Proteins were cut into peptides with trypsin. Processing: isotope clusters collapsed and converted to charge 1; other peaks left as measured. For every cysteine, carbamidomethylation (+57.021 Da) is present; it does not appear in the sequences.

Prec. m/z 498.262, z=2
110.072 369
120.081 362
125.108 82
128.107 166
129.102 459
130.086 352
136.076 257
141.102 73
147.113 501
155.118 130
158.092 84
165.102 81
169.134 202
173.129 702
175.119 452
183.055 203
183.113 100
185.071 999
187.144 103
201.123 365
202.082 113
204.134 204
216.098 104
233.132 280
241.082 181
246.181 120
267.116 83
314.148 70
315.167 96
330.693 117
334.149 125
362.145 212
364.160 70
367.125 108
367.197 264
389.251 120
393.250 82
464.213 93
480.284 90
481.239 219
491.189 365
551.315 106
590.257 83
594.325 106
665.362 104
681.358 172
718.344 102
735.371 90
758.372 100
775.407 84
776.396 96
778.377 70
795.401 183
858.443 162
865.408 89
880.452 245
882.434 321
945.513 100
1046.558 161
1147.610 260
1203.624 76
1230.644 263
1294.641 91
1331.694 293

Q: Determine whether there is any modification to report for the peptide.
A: No modifications to list.

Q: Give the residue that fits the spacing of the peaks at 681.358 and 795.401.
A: Taking the difference yields 114.043, in agreement with asparagine (N), residue mass 114.043.

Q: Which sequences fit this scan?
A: {"LSNSLNYGK": "99%"}

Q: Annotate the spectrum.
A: 129.102: y1-H2O | 130.086: y1-NH3 | 136.076: imm(Y) | 147.113: y1 | 173.129: a2 | 183.113: b2-H2O | 201.123: b2 | 204.134: y2 | 315.167: b3 | 367.197: y3 | 464.213: y4-NH3 | 481.239: y4 | 594.325: y5 | 681.358: y6 | 778.377: y7-NH3 | 795.401: y7 | 865.408: y8-NH3 | 882.434: y8

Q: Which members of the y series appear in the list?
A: y1, y2, y3, y4, y5, y6, y7 and y8.

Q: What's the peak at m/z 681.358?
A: That peak, m/z 681.358, is y6: the last 6 residues (SLNYGK), charge 1+.